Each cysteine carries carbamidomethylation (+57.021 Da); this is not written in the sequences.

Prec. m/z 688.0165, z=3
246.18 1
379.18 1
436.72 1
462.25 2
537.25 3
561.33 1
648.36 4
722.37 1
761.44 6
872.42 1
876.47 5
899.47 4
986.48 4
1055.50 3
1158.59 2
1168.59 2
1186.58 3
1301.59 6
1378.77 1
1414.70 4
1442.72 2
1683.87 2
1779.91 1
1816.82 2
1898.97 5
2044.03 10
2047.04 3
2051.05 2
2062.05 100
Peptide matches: {"YTNIKHDNSLDISVSEVK": "99%"}
Modifications: none | Molecular formula: C89H144N24O32 | Calculated monoisotopic mass: 2061.0378 Da | Explained intensity: 89% | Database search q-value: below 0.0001 | Taxon: Flavobacterium johnsoniae | Observed mass: 2061.028 Da | Order not fixed by the main ion series: I4-K5, H6-D7, S15-E16, V17-K18
Peak annotations:
y(2) 246.18
y(4) 462.25
y(5) 561.33
y(6) 648.36
y(7) 761.44
y(8) 876.47
y(13) 1442.72
y(15) 1683.87
y(16)^2 899.47
y(17) 1898.97
b(7) 872.42
b(7)^2 436.72
b(8) 986.48
b(9)^2 537.25
b(10) 1186.58
b(11) 1301.59
b(12) 1414.70
y(16)-18 1779.91
b(9)-18 1055.50
b(10)-18 1168.59
a(10) 1158.59
precursor 2062.05

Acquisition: Taxon: Flavobacterium johnsoniae. Enzymatic digestion was performed using trypsin. What were the spectra measured on? timsTOF Pro.